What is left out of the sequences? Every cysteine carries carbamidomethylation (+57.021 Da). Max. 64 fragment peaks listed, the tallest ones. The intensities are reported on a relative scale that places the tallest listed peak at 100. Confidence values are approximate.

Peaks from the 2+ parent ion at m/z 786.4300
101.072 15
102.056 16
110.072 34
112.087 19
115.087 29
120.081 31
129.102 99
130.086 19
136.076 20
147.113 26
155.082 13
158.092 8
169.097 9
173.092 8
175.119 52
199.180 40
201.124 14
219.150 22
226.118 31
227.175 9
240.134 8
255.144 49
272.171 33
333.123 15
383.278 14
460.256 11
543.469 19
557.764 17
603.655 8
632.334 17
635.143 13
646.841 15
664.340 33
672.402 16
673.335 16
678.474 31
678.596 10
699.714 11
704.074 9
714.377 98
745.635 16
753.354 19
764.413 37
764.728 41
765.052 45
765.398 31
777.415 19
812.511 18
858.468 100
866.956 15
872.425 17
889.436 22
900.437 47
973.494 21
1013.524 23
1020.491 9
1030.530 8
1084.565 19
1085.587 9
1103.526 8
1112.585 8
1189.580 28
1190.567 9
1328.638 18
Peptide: LIRSEDGEIVSTPR - fairly confident, 90%
Mods: none; Elemental formula: C66H114N20O24; Calculated mass: 1570.8315 Da; Intensity explained: 44%; Bonds covered: 9 of 13; Protein: Nuclear pore complex protein Nup160 (NUP160, Q12769); Protein's organism: Homo sapiens; Measured neutral mass: 1570.845 Da; Stretches of unproven order: S4-E5, G7-E8, S11-T12
Fragment matches: y8 at 858.468, b6 at 714.377, y1 at 175.119, y2-NH3 at 255.144, b8 at 900.437, a2 at 199.180, y2 at 272.171, y12-H2O 2+ at 664.340, y11 at 1189.580, b9 at 1013.524, y9 at 973.494, imm(R-NH3) at 112.087, parent-H2O 2+ at 777.415, y12-NH3 at 1328.638, imm(E) at 102.056, y6 at 672.402, y12 2+ at 673.335, b3 at 383.278, y4 at 460.256, b2 at 227.175, y1-NH3 at 158.092, b10 at 1112.585

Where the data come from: Species sampled: Homo sapiens. Recorded for this sample: material: peripheral blood mononuclear cells; treatment: inflammatory stimulation; extract: nuclear proteins; method: Q Exactive LC-MS/MS. The peptides come from proteins digested with trypsin. Fragmentation was carried out by HCD.